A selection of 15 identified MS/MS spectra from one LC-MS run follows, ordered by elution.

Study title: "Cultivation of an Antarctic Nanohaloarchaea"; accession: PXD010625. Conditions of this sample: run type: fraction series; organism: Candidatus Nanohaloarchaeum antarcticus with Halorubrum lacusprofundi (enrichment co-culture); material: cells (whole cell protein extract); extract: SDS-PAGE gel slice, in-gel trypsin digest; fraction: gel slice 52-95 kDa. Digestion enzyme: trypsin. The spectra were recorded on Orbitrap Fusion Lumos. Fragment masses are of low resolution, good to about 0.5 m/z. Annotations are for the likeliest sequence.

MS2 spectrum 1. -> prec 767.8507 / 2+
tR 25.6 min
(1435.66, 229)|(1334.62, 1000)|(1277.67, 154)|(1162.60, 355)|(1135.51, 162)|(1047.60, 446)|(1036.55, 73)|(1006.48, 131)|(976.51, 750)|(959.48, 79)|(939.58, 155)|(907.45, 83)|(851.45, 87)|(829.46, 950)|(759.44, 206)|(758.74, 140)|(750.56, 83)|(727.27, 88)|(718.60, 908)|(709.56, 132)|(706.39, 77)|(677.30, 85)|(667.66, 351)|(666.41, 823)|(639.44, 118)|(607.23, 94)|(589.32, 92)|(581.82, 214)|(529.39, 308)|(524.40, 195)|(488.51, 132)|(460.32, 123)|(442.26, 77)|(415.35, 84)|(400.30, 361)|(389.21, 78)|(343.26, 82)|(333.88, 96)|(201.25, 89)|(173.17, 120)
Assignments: y3 +PAR (343.26) | y4 +G (400.30) | y5 +E (529.39) | y6 +H (666.41) | y7 +Y (829.46) | y7++ (415.35) | y8 +F (976.51) | y9 +A (1047.60) | y9++ (524.40) | y10 +D (1162.60) | y10++ (581.82) | y11 +D (1277.67) | y11++ (639.44) | y12 +G (1334.62) | y13 +T (1435.66) | y13++ (718.60) | b2 +VT (201.25) | b7 (706.39) | b9 +YH (1006.48) | b10 +E (1135.51) | y8-NH3 (959.48) | y13-H2O++ (709.56) | b8-H2O (851.45) | a2 (173.17) | a5 (460.32) | p-H2O++ (758.74)
Candidate sequences:
  VTGDDAFYHEGPAR (confidence 0.99)
Chemical formula: C67H95N19O23
Precursor neutral mass: 1533.687 Da

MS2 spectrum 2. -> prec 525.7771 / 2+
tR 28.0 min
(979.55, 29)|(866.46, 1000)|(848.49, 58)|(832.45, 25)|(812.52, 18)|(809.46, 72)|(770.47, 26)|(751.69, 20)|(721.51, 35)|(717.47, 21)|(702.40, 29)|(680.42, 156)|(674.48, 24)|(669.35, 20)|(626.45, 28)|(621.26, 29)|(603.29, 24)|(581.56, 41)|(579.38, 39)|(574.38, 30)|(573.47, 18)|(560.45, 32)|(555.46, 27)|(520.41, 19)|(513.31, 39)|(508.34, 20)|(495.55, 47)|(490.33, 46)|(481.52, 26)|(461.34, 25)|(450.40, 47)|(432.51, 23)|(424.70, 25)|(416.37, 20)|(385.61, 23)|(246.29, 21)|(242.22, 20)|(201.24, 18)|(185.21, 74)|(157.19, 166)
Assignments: y2 +VK (246.29) | y4 +GF (450.40) | y5 +E (579.38) | y6 +T (680.42) | y7 +E (809.46) | y8 +G (866.46) | y9 +L (979.55) | y9++ (490.33) | b2 +AL (185.21) | b3 +G (242.22) | y8-H2O (848.49) | a2 (157.19)
Candidate sequences:
  ALGETEGFVK (confidence 0.99)
Chemical formula: C47H75N11O16
Precursor neutral mass: 1049.540 Da

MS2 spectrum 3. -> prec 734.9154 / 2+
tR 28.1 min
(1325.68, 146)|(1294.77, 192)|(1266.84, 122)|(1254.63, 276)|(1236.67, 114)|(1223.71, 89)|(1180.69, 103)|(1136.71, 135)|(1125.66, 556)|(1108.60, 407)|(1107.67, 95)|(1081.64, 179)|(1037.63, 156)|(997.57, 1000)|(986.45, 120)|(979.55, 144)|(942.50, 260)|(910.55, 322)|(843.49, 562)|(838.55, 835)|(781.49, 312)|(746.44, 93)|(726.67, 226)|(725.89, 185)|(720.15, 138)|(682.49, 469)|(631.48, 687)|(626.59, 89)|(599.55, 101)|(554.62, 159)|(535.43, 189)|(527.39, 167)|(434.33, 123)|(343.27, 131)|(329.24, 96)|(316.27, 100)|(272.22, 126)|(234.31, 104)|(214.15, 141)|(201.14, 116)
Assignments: y7 (631.48) | y8 +D (746.44) | y9 +P (843.49) | y10 +V (942.50) | y12++ +VR (599.55) | b3 +SAL (272.22) | b5 +VR (527.39) | b6 +V (626.59) | b8 +PD (838.55) | b11 +AAG (1037.63) | b12 +V (1136.71) | b13 +S (1223.71) | b14 +A (1294.77) | y11-NH3 (1081.64) | y12-NH3 (1180.69) | y14-H2O++ (682.49) | a4 (343.27) | y7++ or y3-NH3 (316.27) | p-H2O++ (725.89)
Candidate sequences:
  SALVRVPDAAGVSAR (confidence 0.99)
Chemical formula: C62H109N21O20
Precursor neutral mass: 1467.816 Da

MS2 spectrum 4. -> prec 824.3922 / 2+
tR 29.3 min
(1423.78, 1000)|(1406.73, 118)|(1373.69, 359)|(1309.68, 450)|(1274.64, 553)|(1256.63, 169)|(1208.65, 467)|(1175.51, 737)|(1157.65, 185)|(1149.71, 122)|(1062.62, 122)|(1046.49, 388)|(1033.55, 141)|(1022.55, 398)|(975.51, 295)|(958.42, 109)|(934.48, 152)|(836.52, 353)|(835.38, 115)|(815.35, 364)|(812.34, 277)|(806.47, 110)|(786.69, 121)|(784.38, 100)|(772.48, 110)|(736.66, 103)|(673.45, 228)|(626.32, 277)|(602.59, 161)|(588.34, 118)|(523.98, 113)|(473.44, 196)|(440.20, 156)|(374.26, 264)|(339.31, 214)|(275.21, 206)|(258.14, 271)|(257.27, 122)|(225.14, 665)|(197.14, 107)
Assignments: y2 +QK (275.21) | y3 +V (374.26) | y4 +V (473.44) | y5 +E (602.59) | y6 +A (673.45) | y7 +Y (836.52) | y8 +W (1022.55) | y10 +GE (1208.65) | y11 +T (1309.68) | y12 +N (1423.78) | b2 +SH (225.14) | b3 +N (339.31) | b4 +T (440.20) | b6 +GE (626.32) | b7 +W (812.34) | b8 +Y (975.51) | b9 +A (1046.49) | b9++ (523.98) | b10 +E (1175.51) | b10++ (588.34) | b11 +V (1274.64) | b12 +V (1373.69) | y2-H2O (257.27) | y2-NH3 (258.14) | y12-NH3 (1406.73) | b8-NH3 (958.42) | b11-H2O (1256.63) | a2 (197.14) | a7 (784.38) | p-H2O++ (815.35)
Candidate sequences:
  SHNTGEWYAEVVQK (confidence 0.99)
Chemical formula: C73H106N20O24
Precursor neutral mass: 1646.770 Da

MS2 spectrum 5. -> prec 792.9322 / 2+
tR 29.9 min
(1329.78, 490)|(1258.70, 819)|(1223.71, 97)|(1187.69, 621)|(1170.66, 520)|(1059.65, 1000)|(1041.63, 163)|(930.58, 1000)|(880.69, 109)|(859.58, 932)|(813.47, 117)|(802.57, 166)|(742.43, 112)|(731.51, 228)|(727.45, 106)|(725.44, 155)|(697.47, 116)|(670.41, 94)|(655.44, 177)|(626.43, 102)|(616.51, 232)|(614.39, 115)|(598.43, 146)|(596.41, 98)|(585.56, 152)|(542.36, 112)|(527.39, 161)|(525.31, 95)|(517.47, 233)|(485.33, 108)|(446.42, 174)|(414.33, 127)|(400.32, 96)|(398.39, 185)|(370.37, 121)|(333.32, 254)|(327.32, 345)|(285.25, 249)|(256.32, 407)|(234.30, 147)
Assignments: y2 +SK (234.30) | y3 +V (333.32) | y4 +I (446.42) | y5 +A (517.47) | y6 +V (616.51) | y7 +D (731.51) | y8 +A (802.57) | y9 +G (859.58) | y10 +A (930.58) | y11 +E (1059.65) | y12 +Q (1187.69) | y13 +A (1258.70) | y14 +A (1329.78) | b3 +AAI (256.32) | b4 +A (327.32) | b5 +A (398.39) | b7 +QE (655.44) | y6-H2O (598.43) | y11-H2O (1041.63) | y12-NH3 (1170.66) | y12-H2O++ (585.56) | a5 (370.37)
Candidate sequences:
  AAIAAQEAGADVAIVSK (confidence 0.99)
Chemical formula: C68H117N19O24
Precursor neutral mass: 1583.850 Da

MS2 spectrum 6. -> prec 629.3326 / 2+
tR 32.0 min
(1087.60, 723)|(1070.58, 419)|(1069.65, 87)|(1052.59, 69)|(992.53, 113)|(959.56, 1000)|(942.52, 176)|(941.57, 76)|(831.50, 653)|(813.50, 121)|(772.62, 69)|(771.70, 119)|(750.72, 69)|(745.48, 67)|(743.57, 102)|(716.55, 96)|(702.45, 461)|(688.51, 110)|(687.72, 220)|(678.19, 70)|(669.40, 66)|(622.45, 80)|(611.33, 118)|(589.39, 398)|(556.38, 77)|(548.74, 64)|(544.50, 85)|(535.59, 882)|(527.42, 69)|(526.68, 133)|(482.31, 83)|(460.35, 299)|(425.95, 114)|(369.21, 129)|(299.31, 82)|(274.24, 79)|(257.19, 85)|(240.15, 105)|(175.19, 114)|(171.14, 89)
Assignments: y1 +R (175.19) | y2 +V (274.24) | y3 +W (460.35) | y4 +E (589.39) | y5 +L (702.45) | y6 +E (831.50) | y7 +Q (959.56) | y8 +Q (1087.60) | y8++ (544.50) | b2 +AV (171.14) | b3 +Q (299.31) | b5 +QE (556.38) | b6 +L (669.40) | y2-NH3 (257.19) | y6-H2O (813.50) | y7-H2O (941.57) | y7-NH3 (942.52) | y8-H2O (1069.65) | y8-NH3 (1070.58)
Candidate sequences:
  AVQQELEWVR (confidence 0.99)
Chemical formula: C56H88N16O17
Precursor neutral mass: 1256.651 Da

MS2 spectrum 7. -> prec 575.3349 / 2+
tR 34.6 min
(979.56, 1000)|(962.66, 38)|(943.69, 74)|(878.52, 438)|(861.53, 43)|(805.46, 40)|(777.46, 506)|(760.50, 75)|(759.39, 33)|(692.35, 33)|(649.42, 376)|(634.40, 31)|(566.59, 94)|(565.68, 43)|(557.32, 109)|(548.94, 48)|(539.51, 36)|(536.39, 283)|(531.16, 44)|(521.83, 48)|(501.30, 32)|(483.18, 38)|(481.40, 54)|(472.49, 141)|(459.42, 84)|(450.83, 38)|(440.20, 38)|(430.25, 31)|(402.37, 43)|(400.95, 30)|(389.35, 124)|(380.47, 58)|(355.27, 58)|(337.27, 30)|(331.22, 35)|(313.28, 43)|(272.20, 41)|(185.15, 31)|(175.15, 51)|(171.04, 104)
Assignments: y1 +R (175.15) | y3 +TL (389.35) | y4 +F (536.39) | y5 +L (649.42) | y6 +Q (777.46) | y7 +T (878.52) | y8 +T (979.56) | b2 +AV (171.04) | b3 +T (272.20) | b5 +TQ (501.30) | y6-H2O (759.39) | y6-NH3 (760.50) | y7-NH3 (861.53) | b4-H2O (355.27) | b5-H2O (483.18) | p-H2O++ (566.59)
Candidate sequences:
  AVTTQLFTLR (confidence 0.99)
Chemical formula: C52H88N14O15
Precursor neutral mass: 1148.655 Da

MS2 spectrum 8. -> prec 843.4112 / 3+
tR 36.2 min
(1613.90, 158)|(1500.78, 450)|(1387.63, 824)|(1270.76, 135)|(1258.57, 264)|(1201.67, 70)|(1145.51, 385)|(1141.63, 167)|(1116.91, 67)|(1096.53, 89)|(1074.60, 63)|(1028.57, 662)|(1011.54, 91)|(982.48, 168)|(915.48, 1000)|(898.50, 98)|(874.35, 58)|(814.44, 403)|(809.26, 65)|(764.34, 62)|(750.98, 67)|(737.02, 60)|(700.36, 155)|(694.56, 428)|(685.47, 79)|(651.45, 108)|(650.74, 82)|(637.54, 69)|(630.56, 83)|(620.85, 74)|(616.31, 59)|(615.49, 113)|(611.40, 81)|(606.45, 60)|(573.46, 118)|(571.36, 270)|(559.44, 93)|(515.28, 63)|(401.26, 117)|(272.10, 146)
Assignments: y3 +EPR (401.26) | y5 +GI (571.36) | y6 +E (700.36) | y7 +N (814.44) | y8 +T (915.48) | y9 +I (1028.57) | y10 +I (1141.63) | y11 +E (1270.76) | b6 (615.49) | b9 +HDD (982.48) | b10 +Y (1145.51) | b10++ (573.46) | b11 +L (1258.57) | b12 +E (1387.63) | b12++ (694.56) | b13 +I (1500.78) | b13++ (750.98) | b14 +I (1613.90) | y8-NH3 (898.50) | y9-NH3 (1011.54) | b11-H2O++ (620.85) | b12-H2O++ (685.47) | b3 or y2 (272.10) | b6 M+1 (616.31)
Candidate sequences:
  SPSEITHDDYLEIITNEGIEPR (confidence 0.99)
Chemical formula: C109H170N28O41
Precursor neutral mass: 2527.212 Da

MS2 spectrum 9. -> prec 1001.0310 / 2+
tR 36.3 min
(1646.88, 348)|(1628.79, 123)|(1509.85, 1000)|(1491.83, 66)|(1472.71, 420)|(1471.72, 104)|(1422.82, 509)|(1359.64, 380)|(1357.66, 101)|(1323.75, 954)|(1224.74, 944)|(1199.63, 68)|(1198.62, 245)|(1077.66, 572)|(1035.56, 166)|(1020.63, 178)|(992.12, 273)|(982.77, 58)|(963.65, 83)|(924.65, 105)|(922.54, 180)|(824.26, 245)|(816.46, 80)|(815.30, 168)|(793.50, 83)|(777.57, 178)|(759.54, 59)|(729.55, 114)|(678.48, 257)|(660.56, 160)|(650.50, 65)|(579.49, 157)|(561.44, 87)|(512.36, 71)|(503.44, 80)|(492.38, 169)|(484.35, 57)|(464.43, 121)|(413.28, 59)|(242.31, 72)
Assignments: y5 (503.44) | y7 +PE (729.55) | y10 +GFS (1020.63) | y11 +G (1077.66) | y12 +F (1224.74) | y13 +V (1323.75) | y14 +V (1422.82) | y15 +S (1509.85) | y16 +H (1646.88) | y16++ (824.26) | b3 +IGA (242.31) | b5 +IH (492.38) | b6 +S (579.49) | b7 +V (678.48) | b8 +V (777.57) | b9 +F (924.65) | y15-H2O (1491.83) | y16-H2O++ (815.30) | b6-H2O (561.44) | b7-H2O (660.56) | b8-H2O (759.54) | a5 (464.43) | a7 (650.50) | y9 or b10-H2O (963.65) | p-H2O++ (992.12)
Candidate sequences:
  IGAIHSVVFGGFSPEALSGR (confidence 0.99)
Chemical formula: C91H141N25O26
Precursor neutral mass: 2000.047 Da

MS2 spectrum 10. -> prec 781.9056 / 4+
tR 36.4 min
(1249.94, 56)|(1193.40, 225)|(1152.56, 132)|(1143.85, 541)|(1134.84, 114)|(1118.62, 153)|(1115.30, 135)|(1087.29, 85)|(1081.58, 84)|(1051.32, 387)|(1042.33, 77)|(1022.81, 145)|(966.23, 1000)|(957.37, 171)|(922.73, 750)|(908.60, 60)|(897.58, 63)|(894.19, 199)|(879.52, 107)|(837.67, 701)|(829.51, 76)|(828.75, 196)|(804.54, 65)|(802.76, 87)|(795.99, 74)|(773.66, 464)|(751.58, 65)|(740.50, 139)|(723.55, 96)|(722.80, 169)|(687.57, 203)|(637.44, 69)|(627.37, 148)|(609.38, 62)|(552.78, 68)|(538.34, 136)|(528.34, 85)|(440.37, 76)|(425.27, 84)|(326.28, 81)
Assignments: y3 +KHR (440.37) | y11++ (687.57) | y13++ +TA (773.66) | y14++ +Q (837.67) | y15++ +I (894.19) | y16++ +G (922.73) | y17++ +S (966.23) | y18++ +L (1022.81) | y19++ +G (1051.32) | y21++ +GA (1115.30) | y22++ +G (1143.85) | y23++ +V (1193.40) | y23+++ (795.99) | y24++ +I (1249.94) | b5 (528.34) | b6 +V (627.37) | b7 +I (740.50) | b12 (1081.58) | y19-H2O++ (1042.33) | y22-H2O++ (1134.84) | b6-H2O (609.38)
Candidate sequences:
  SDPVEVIVGGAGLSGIQTAGEIAEYRDKHR (confidence 0.99)
Chemical formula: C134H218N40O46
Precursor neutral mass: 3123.593 Da

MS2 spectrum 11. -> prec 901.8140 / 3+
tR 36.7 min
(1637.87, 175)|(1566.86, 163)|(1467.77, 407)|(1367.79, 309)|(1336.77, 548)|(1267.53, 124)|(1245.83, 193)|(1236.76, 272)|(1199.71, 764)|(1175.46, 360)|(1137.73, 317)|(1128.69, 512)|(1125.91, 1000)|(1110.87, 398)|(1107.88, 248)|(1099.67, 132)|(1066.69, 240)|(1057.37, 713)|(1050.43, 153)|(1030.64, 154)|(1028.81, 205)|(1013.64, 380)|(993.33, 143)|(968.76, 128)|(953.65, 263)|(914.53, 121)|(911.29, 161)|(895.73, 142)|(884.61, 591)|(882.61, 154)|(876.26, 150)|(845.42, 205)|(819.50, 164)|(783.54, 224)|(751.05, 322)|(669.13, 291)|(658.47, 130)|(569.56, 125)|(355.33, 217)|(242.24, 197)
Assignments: y6 (658.47) | y8 +PE (884.61) | y9 +E (1013.64) | y10 +D (1128.69) | y11 +A (1199.71) | y12 +H (1336.77) | y12++ (669.13) | y13 +M (1467.77) | y14 +V (1566.86) | y15 +A (1637.87) | y15++ (819.50) | y16++ +L (876.26) | y18++ +YA (993.33) | y19++ +A (1028.81) | y20++ +G (1057.37) | y21++ +H (1125.91) | y21+++ (751.05) | y22++ +V (1175.46) | y24++ +AL (1267.53) | y24+++ (845.42) | b3 +AVA (242.24) | b4 +L (355.33) | b9 (882.61) | b10 +A (953.65) | b11 +L (1066.69) | b12 +A (1137.73) | b12++ (569.56) | b13 +V (1236.76) | b14 +M (1367.79)
Candidate sequences:
  AVALVHGAYALAVMHADEPESLLVAR (confidence 0.99)
Chemical formula: C121H195N33O35S
Precursor neutral mass: 2702.420 Da

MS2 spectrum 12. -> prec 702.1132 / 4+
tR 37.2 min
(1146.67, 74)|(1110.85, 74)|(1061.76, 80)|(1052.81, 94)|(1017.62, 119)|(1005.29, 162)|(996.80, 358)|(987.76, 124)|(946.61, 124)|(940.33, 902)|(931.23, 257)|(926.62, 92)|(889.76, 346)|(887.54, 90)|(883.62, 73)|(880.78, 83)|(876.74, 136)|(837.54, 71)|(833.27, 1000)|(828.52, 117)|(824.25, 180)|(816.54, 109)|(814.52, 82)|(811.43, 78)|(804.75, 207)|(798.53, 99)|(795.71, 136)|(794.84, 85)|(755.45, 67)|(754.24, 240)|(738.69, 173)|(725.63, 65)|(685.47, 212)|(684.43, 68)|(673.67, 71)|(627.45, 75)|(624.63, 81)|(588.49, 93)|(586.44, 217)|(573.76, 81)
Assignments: y6 (828.52) | y12++ (725.63) | y13++ +G (754.24) | y14++ +T (804.75) | y15++ +G (833.27) | y16++ +L (889.76) | y17++ +T (940.33) | y18++ +I (996.80) | y20++ +DL (1110.85) | b7 (586.44) | b9 +DL (814.52) | y6-NH3 (811.43)
Candidate sequences:
  AALADGSDLITLGTGALANHDWPDRVR (confidence 0.90)
Chemical formula: C121H193N37O40
Precursor neutral mass: 2804.424 Da

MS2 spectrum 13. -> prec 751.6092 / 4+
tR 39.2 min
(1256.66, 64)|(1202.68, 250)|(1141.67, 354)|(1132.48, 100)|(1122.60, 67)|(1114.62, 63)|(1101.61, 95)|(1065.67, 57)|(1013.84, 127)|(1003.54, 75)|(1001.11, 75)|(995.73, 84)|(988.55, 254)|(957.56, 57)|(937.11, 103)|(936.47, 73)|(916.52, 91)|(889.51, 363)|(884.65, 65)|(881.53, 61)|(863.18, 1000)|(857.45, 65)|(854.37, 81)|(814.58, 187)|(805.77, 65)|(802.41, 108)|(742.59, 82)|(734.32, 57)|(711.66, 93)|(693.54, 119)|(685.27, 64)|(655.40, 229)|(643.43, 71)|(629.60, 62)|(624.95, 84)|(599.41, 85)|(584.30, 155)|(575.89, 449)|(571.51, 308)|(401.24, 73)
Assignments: y5 (643.43) | y8 +TGD (916.52) | y10 +PQ (1141.67) | y10++ (571.51) | y11 +D (1256.66) | y12++ +E (693.54) | y14++ +EL (814.58) | y15++ +P (863.18) | y15+++ (575.89) | y16++ +F (936.47) | y16+++ (624.95) | y17++ +E (1001.11) | y18++ +E (1065.67) | b9 (1003.54) | b10 +E (1132.48) | b8-NH3 (857.45)
Candidate sequences:
  GNEMTEVLEEFPELEDPQTGDKIINR (confidence 0.90)
Chemical formula: C128H203N33O48S
Precursor neutral mass: 3002.408 Da

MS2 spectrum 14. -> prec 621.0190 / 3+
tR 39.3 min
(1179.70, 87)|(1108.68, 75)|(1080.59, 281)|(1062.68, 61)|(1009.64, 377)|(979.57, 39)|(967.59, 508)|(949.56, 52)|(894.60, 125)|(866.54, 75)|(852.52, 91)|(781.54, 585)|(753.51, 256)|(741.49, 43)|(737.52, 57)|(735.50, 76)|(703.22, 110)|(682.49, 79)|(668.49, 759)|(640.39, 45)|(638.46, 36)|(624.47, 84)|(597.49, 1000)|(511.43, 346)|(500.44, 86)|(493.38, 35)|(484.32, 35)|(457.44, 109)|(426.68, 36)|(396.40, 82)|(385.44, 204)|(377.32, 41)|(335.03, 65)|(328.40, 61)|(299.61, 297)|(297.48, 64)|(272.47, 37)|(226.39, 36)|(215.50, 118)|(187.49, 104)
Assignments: y3 +LPR (385.44) | y4 +D (500.44) | y5++ +P (299.61) | y6 +A (668.49) | y6++ (335.03) | y7 +I (781.54) | y8 +I (894.60) | y9 +D (1009.64) | y10 +V (1108.68) | y11 +A (1179.70) | y13++ +PQ (703.22) | b3 +TLL (328.40) | b4 +E (457.44) | b6 +PQ (682.49) | b7 +A (753.51) | b7++ (377.32) | b8 +V (852.52) | b8++ (426.68) | b9 +D (967.59) | b9++ (484.32) | b10 +I (1080.59) | b7-H2O (735.50) | b9-H2O (949.56) | b10-H2O (1062.68) | y5 or b11++ (597.49)
Candidate sequences:
  TLLEPQAVDIIAPDLPR (confidence 0.99)
Chemical formula: C84H141N21O26
Precursor neutral mass: 1860.035 Da

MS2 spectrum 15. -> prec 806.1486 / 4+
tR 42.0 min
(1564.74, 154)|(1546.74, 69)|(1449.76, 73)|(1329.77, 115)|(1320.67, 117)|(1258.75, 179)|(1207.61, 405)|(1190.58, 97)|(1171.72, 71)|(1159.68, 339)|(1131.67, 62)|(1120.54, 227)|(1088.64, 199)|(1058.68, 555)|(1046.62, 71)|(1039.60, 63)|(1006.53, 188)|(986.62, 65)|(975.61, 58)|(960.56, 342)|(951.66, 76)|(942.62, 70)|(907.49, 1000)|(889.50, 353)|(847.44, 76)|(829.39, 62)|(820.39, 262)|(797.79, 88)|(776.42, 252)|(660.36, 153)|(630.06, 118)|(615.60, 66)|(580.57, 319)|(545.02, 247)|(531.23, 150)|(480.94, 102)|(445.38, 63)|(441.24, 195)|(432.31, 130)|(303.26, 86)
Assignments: y2 +QR (303.26) | y3 +E (432.31) | y5 +EV (660.36) | y6 +C[Carbamidomethyl] (820.39) | y7 +S (907.49) | y8 +V (1006.53) | y9 +N (1120.54) | y10 +S (1207.61) | y11 +L (1320.67) | y12 +E (1449.76) | y13 +D (1564.74) | b6 (776.42) | b7 +I (889.50) | b7++ (445.38) | b8 +A (960.56) | b8++ (480.94) | b9 +Q (1088.64) | b9++ (545.02) | b10 +A (1159.68) | b10++ (580.57) | b11 +V (1258.75) | b11++ (630.06) | b12 +A (1329.77) | b15++ +SQI (829.39) | b17++ +DE (951.66) | y10-NH3 (1190.58) | y13-H2O (1546.74) | y19-H2O++ (1058.68) | y4 or b4-NH3 (531.23)
Candidate sequences:
  YLRDVEIAQAVASQIDELSNVSC[Carbamidomethyl]EVEQR (confidence 0.99)
Chemical formula: C135H221N39O50S
Precursor neutral mass: 3220.565 Da